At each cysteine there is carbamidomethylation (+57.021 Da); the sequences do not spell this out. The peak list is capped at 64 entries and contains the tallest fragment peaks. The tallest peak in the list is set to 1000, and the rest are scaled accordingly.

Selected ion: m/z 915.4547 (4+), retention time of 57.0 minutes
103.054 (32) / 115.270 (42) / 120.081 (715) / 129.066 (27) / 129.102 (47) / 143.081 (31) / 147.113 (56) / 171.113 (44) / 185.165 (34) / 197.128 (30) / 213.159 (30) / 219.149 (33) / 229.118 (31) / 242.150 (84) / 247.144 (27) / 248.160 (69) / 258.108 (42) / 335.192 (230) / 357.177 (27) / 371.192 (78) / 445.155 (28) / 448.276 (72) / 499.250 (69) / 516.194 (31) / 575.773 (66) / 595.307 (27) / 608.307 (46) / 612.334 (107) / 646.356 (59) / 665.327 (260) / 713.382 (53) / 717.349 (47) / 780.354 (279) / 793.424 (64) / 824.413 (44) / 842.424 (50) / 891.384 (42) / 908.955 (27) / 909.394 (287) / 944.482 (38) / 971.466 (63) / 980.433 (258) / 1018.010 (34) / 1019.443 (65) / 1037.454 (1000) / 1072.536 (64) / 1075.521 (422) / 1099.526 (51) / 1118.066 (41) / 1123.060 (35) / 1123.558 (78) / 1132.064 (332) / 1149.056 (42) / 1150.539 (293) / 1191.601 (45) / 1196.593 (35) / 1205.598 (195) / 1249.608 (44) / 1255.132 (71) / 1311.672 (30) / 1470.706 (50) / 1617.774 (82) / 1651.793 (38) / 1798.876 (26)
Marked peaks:
ion	m/z
y1 +K	147.11
y2 +T	248.16
y3 +S	335.19
y4 +I	448.28
y5 +C	608.31
y6 +G	665.33
y7 +D	780.35
y8 +E	909.39
y9 +A	980.43
y10 +G	1037.45
y11 +L	1150.54
y11(2+)	575.77
y12 +V	1249.61
y32(3+)	1196.59
b2 +AA	143.08
b3 +V	242.15
b4 +E	371.19
b5 +Q	499.25
b6 +L	612.33
b7 +T	713.38
b8 +E	842.42
b9 +E	971.47
b10 +Q	1099.53
b13 +KNE	1470.71
b14 +F	1617.77
b16(2+) +KA	908.96
b17(2+) +A	944.48
b18(2+) +F	1018.01
b19(2+) +D	1075.52
b19(3+)	717.35
b20(2+) +I	1132.06
b21(2+) +F	1205.60
b22(2+) +V	1255.13
b23(2+) +L	1311.67
y1-H2O	129.10
y8-H2O	891.38
y10-H2O	1019.44
b6-NH3	595.31
b8-H2O	824.41
b20-H2O(2+)	1123.06
b20-NH3(2+)	1123.56
internal GA	129.07
internal AV	171.11
internal VL-CO	185.17
internal VL	213.16
internal FV-CO	219.15
internal VE	229.12
internal FV	247.14
internal EQ	258.11
internal VEQ	357.18
Imm-F	120.08
Peptide call: AAVEQLTEEQKNEFKAAFDIFVLGAEDGCISTK
Chance of being right: 0.99
Next best: nothing close
Chemical formula: C161H252N40O55S | Precursor mass error: +0.7 ppm | Intensity explained: 92% | Cleavages seen: 29 of 32 | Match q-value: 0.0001 | Protein: Troponin C, slow skeletal and cardiac muscles (TNNC1, P63316) | Neutral mass: 3657.790 Da | Residues the ladder does not order: K11-E13, K15-A16

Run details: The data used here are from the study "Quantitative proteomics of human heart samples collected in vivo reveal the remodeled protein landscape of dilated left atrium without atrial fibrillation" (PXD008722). Origin (species): Homo sapiens. Conditions of this sample: material: right atrium biopsy; clinical group: mitral valve regurgitation; fraction: 2. Peptides were produced with trypsin as the protease. Mass spectrometer: Q Exactive. Fragmentation method: HCD.